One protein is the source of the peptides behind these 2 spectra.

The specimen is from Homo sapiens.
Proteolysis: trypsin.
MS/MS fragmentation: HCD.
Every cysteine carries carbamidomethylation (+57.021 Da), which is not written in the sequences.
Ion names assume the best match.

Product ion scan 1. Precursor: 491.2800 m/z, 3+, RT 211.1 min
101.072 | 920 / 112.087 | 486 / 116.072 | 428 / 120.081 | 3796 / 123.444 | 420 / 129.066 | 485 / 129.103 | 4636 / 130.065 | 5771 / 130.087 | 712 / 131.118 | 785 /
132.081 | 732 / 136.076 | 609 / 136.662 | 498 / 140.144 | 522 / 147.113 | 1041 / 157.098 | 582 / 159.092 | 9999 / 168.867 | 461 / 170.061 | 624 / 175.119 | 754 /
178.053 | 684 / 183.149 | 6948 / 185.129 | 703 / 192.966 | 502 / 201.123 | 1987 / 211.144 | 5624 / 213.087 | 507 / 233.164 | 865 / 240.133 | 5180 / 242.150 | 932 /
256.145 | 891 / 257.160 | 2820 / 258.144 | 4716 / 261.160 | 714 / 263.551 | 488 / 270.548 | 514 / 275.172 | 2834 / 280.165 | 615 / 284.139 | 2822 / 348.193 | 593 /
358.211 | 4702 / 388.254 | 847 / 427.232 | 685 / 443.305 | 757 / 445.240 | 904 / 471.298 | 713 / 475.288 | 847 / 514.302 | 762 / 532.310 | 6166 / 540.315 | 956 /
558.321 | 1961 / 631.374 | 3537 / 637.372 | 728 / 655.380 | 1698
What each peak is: y1 +K = 147.11 | y2 +Q = 275.17 | y3 +L = 388.25 | y4 +S = 475.29 | y5 +G = 532.31 | y6 +V = 631.37 | b2 +PI = 211.14 | b3 +F = 358.21 | b4 +L = 471.30 | b5 +S = 558.32 | b6 +P = 655.38 | y1-H2O = 129.10 | y1-NH3 = 130.09 | y2-H2O = 257.16 | y2-NH3 = 258.14 | y5-H2O = 514.30 | b5-H2O = 540.32 | b6-H2O = 637.37 | a2 = 183.15 | a4 = 443.31 | int VG = 157.10 | int LS = 201.12 | int IF-CO = 233.16 | int LQ = 242.15 | int PW-CO = 256.15 | int IF = 261.16 | int PW = 284.14 | int FLS = 348.19 | imm. Q = 101.07 | imm. F = 120.08 | imm. W = 159.09
Top hit: PIFLSPWVGSLQK
Reliability: firm, 99%

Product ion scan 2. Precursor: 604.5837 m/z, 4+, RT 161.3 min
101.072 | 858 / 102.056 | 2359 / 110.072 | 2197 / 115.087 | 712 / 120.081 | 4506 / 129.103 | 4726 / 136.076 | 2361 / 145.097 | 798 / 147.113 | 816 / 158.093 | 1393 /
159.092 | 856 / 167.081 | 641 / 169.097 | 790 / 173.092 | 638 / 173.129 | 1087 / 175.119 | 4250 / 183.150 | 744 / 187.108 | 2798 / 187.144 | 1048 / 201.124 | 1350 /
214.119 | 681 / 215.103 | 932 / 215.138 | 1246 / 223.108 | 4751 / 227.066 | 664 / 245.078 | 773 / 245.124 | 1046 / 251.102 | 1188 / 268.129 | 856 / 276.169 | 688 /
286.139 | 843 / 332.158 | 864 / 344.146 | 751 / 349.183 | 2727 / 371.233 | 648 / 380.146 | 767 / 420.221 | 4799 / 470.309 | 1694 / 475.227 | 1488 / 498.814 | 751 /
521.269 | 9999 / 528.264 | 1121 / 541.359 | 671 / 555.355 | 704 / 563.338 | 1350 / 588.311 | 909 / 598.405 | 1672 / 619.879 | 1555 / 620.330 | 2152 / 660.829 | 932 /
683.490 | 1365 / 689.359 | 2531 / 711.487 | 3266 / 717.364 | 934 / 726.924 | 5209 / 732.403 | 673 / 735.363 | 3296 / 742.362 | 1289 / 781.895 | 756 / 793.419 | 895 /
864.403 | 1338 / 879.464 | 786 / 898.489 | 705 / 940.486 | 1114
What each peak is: y1 +R = 175.12 | y3 +SS = 349.18 | y4 +A = 420.22 | y5 +T = 521.27 | y6 +V = 620.33 | y7 +D = 735.36 | y8 +E = 864.40 | b4 = 470.31 | b5 +K = 598.41 | b6 +I = 711.49 | b9 2+ +PST = 498.81 | b10 2+ +L = 555.36 | b11 2+ +E = 619.88 | b13 2+ +VD = 726.92 | b16 2+ +VED = 898.49 | y1-NH3 = 158.09 | y2-NH3 = 245.12 | y3-NH3 = 332.16 | a6 = 683.49 | int TA-CO = 145.10 | int TA = 173.09 | int VT-CO = 173.13 | int VD-CO = 187.11 | int TI-CO = 187.14 | int VT = 201.12 | int VD = 215.10 | int TI = 215.14 | int ED-H2O = 227.07 | int ED = 245.08 | int PST-H2O = 268.13 | int PST = 286.14 | int EVD = 344.15 | int PSTLE = 528.26 | imm. E = 102.06
Top hit: RTIVKIPSTLEVDVEDVTASSR
Reliability: firm, 99%

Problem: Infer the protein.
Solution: Protein THEMIS2 (THEMIS2, Q5TEJ8).

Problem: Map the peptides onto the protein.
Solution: RTIVKIPSTLEVDVEDVTASSR (218-239), PIFLSPWVGSLQK (273-285).

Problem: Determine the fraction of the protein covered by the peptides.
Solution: 35 of 643 residues covered (5%).